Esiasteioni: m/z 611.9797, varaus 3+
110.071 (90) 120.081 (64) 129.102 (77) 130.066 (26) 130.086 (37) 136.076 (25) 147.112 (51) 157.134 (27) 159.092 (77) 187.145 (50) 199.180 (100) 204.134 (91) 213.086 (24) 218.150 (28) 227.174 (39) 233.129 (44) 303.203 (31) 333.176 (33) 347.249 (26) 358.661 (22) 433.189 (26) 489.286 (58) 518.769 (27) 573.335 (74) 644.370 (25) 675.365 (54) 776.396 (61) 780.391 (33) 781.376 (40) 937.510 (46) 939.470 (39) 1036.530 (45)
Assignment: LLNTPDGSPYTWWVGK 90%
PTMs: none | Theoretical neutral mass: 1832.9097 Da | Error: +4.1 ppm | Intensity explained: 61% | Bond coverage: 9 of 15 | Neutral mass: 1832.917 Da | Residues whose order the peaks leave open: N3-S8
Explained peaks: 129.102 is y1-H2O, 130.086 is y1-NH3, 136.076 is imm Y, 147.112 is y1, 159.092 is imm W, 199.180 is a2, 204.134 is y2, 213.086 is internal-PD, 227.174 is b2, 303.203 is y3, 489.286 is y4, 518.769 is y8(2+), 675.365 is y5, 776.396 is y6, 780.391 is b8-H2O, 781.376 is b8-NH3, 939.470 is y7, 1036.530 is y8

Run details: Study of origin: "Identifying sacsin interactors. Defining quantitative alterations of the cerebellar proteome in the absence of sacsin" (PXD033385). Organisms in this study: Homo sapiens and Mus musculus. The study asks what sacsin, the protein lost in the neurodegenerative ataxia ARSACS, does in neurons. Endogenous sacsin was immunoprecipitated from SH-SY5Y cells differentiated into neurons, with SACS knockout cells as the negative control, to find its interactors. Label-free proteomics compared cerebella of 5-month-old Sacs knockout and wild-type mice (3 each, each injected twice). Cleaved with trypsin. Peptides were fragmented with HCD.